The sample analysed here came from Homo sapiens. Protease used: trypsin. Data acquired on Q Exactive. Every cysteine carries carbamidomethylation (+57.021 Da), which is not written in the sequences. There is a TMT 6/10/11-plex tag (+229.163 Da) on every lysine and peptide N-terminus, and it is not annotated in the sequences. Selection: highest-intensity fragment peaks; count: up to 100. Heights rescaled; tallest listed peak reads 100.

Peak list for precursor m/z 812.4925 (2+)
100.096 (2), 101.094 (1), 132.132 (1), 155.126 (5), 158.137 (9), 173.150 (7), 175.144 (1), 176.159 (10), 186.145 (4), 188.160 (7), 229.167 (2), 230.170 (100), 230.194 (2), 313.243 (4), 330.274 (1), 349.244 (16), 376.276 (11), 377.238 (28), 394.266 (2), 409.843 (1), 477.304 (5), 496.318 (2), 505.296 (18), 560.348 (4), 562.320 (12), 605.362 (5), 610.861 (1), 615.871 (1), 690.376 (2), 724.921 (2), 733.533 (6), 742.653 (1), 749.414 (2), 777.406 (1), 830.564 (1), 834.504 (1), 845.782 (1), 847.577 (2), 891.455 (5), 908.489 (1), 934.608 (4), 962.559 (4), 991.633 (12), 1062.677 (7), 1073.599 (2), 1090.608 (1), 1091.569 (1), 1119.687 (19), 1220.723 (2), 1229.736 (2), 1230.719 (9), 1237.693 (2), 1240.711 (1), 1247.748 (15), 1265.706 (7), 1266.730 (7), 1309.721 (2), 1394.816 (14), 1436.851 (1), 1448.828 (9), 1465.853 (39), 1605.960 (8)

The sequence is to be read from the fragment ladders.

The precursor ion (m/z 812.4925, charge 2+) has a neutral mass of 1622.970 Da.

Beginning at water plus a proton (19.018), read the y ions from the C-terminus:
y1 376.276: +357.258 = K(+229.16)
y2 733.533: +357.257 = K(+229.16)
y3 847.577: +114.044 = N
y4 934.608: +87.031 = S
y5 991.633: +57.025 = G
y? 1119.687: +128.054 = a gap (could be Q, or A + G, in either order)
y? 1247.748: +128.061 = Q
How far from the last y ion to MH+? 376.23 = F with the terminal +229.16

Starting from a proton (1.007), the b series reads from the N-terminus:
b1 377.238: +376.231 = F with the terminal +229.16
b2 505.296: +128.058 = Q
b3 562.320: +57.024 = G
b? 690.376: +128.056 = a gap (could be Q, or A + G, in either order)
b? 777.406: +87.030 = S
b? 891.455: +114.049 = N
Last b ion to MH+ minus water: 714.51 = tentatively K(+229.16) + K(+229.16)

Between the cleavages of b 562.320 and y 991.633, by the precursor mass: 71.03 = A

Result: FQGAGSNKK, 1622.971 Da (calculated).

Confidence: 99%
Annotated peaks:
  230.17 intact tag
  349.24 a1
  376.28 y1
  377.24 b1
  477.30 a2
  496.32 y5++
  505.30 b2
  560.35 y7++
  562.32 b3
  690.38 b5
  733.53 y2
  749.41 a6
  777.41 b6
  847.58 y3
  891.46 b7
  934.61 y4
  991.63 y5
  1119.69 y7
  1229.74 y8-H2O
  1247.75 y8